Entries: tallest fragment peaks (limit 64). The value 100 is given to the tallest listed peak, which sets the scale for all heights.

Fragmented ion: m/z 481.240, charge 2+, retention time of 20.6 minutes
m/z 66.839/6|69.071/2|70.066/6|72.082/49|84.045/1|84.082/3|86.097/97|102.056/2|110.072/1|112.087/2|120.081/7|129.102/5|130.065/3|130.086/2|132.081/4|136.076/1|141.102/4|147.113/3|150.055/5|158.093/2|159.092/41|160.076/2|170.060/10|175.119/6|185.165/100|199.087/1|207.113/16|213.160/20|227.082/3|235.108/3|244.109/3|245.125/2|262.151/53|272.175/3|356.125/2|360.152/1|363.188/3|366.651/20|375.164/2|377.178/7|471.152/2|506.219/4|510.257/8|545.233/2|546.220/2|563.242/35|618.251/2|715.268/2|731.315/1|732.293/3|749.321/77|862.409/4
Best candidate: VIWGEDSR (50%); alternatively VLWGEDSR (50%)
Neutral mass: 960.465 Da
Peak labels, taking the likeliest candidate: a2 at 185.165; imm L/I at 86.097; y6 at 749.321; y2 at 262.151; imm V at 72.082; imm W at 159.092; y5 at 563.242; y6-NH3(2+) at 366.651; b2 at 213.160; y3 at 377.178; y1 at 175.119; y4 at 506.219; y7 at 862.409; y6-NH3 at 732.293; WG internal at 244.109; y1-NH3 at 158.093; imm E at 102.056; y6(2+) at 375.164; y2-NH3 at 245.125; y5-NH3 at 546.220; imm R-NH3 at 112.087; y5-H2O at 545.233; imm E-H2O at 84.045; y3-NH3 at 360.152; y6-H2O at 731.315

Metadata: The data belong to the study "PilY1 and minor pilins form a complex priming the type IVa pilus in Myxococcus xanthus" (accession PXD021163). Taxonomy: Myxococcus xanthus DK 1622. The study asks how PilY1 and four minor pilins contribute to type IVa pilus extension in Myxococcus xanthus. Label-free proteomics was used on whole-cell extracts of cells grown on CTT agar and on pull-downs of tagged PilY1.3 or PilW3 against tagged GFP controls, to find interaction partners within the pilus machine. The sample: strain: DK1622 derivative. Digestion: trypsin. Tandem mass spectra were obtained on Q Exactive.